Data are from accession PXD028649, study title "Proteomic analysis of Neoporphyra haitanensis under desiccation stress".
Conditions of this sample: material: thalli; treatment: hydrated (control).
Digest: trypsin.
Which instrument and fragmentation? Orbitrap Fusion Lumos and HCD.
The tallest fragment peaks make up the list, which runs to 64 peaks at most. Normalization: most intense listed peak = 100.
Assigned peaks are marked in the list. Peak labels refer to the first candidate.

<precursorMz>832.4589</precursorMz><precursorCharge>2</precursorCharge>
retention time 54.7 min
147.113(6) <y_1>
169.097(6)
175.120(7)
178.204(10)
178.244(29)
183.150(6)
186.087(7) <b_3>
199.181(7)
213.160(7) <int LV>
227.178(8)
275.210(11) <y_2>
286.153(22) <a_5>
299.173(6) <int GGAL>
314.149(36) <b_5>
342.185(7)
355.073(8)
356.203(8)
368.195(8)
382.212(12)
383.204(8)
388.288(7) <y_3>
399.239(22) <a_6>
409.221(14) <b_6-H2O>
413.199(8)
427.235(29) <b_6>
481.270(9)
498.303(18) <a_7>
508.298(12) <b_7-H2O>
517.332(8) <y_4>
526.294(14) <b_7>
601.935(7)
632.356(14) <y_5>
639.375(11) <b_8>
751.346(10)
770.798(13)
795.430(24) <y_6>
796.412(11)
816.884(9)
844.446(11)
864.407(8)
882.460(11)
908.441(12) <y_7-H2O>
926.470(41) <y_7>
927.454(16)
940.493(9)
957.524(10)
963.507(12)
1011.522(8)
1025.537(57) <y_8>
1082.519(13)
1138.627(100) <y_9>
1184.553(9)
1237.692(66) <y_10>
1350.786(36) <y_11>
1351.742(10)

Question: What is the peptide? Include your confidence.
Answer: GAGGALVLVMYDELKK
Match confidence: 99%